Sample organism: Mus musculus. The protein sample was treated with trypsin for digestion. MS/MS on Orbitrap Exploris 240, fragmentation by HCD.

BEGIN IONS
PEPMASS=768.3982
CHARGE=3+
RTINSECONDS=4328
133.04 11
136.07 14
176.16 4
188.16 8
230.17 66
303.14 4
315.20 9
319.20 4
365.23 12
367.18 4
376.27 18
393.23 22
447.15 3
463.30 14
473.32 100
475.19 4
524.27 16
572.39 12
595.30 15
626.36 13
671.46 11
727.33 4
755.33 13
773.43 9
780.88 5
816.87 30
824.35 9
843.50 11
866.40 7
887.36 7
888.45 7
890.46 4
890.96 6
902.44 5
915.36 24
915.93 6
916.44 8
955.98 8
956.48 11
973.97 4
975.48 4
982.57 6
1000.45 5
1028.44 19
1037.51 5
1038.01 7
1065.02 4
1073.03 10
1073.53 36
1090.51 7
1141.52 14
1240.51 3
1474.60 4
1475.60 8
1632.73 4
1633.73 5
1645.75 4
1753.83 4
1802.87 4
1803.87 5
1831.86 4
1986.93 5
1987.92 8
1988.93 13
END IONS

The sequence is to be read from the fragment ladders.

The precursor at m/z 768.3982 with charge 3+ has a neutral mass of 2302.173 Da.

y series, read from the C-terminus, beginning at water plus a proton (19.018):
y1 376.27: +357.25 = K(+229.16)
y2 473.32: +97.05 = P
y3 572.39: +99.07 = V
y4 671.46: +99.07 = V
y6 843.50: +172.04 = a mass that would fit D + G
Delta mass, final y ion to intact peptide (MH+): 1459.68 = a gap of unknown composition

Reading from the N-terminal end, the b series starts at a proton (1.007):
b1 393.23: +392.22 = Y with the terminal +229.16
b2 524.27: +131.04 = M
b3 595.30: +71.03 = A
b4 755.33: +160.03 = C(+57.02)
b5 915.36: +160.03 = C(+57.02)
b6 1028.44: +113.08 = L/I
b7 1141.52: +113.08 = L/I
b(n) 1632.73: +491.21 = a gap of unknown composition

From b 1141.52, y 843.50 and the neutral mass: 319.17 = a mass that would fit R + Y

Putting the steps together: [+229.1629]-YMAC[+57.0215]C[+57.0215]LL[319.17][172.04]VVPK[+229.1629]. This is not a full sequence. L is written for L/I.

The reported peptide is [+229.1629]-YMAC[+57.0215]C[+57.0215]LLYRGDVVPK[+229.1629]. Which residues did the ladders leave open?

- YR: calculated 319.164, observed 319.17
- GD: calculated 172.048, observed 172.04
Peptide mass: 2302.204 Da (calculated).

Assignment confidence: very high
What each peak is: 133.04 (Imm-C(cam)) | 136.07 (Imm-Y) | 230.17 (whole tag) | 365.23 (a1) | 376.27 (y1) | 393.23 (b1) | 473.32 (y2) | 524.27 (b2) | 572.39 (y3) | 595.30 (b3) | 671.46 (y4) | 727.33 (a4) | 755.33 (b4) | 816.87 (b11++) | 843.50 (y6) | 866.40 (b12++) | 887.36 (a5) | 890.46 (y13++) | 890.96 (y13++ isotope) | 915.36 (b5) | 915.93 (b13++) | 916.44 (b13++ isotope) | 955.98 (y14++) | 956.48 (y14++ isotope) | 982.57 (y7-NH3) | 1000.45 (a6) | 1028.44 (b6) | 1141.52 (b7) | 1632.73 (b11) | 1633.73 (b11 isotope)